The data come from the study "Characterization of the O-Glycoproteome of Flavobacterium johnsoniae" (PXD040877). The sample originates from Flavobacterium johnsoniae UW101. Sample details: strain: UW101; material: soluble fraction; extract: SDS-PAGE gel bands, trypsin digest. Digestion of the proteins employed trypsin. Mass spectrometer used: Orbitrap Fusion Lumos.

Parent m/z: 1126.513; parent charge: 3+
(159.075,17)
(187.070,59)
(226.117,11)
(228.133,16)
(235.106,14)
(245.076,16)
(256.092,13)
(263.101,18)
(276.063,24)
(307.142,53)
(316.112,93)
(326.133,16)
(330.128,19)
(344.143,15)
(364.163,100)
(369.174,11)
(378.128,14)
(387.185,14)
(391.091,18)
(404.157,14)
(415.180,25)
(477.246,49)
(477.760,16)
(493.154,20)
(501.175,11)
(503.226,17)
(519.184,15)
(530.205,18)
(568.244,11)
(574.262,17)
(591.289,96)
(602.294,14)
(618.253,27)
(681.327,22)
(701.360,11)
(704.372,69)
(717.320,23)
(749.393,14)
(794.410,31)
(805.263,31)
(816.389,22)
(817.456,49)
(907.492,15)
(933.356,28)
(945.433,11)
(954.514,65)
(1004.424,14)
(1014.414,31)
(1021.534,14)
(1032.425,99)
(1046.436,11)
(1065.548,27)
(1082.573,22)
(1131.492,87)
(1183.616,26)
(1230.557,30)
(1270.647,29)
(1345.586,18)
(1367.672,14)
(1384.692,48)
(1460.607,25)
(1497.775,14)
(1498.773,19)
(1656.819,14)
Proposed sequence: ADEVDC(cam)DKVVVDDFDSALNSTQHLINLGC(cam)K
Chance of being right: 99%
Modifications: carbamidomethylation on C6 and carbamidomethylation on C29; Chemical formula: C141H225N39O53S2; Share of listed intensity explained: 85%; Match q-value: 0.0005; From protein: Transcriptional regulator, LacI family (Fjoh_1615, A5FJH4); Protein positions: 156-185; Organism: Flavobacterium johnsoniae; Specificity: one end was not made by the enzyme
Peaks accounted for:
a2	159.075
b2	187.070
LN internal	228.133
DF-CO internal	235.106
DE internal	245.076
DF internal	263.101
DC(cam) internal	276.063
y2	307.142
b3	316.112
DEV-H2O internal	326.133
VDD internal	330.128
DEV internal	344.143
y3	364.163
DDF internal	378.128
a4	387.185
DC(cam)D internal	391.091
C(cam)DK internal	404.157
b4	415.180
y4	477.246
y8²⁺	477.760
DDFD internal	493.154
C(cam)DKV internal	503.226
DC(cam)DK internal	519.184
b5	530.205
y5-NH3	574.262
y5	591.289
y6	704.372
y13²⁺	749.393
b7	805.263
y7	817.456
b8	933.356
y8	954.514
a9	1004.424
b9-H2O	1014.414
b9	1032.425
y9-NH3	1065.548
y9	1082.573
b10	1131.492
y10	1183.616
b11	1230.557
y11	1270.647
b12	1345.586
y12-NH3	1367.672
y12	1384.692
b13	1460.607
y13	1497.775
y13 13C	1498.773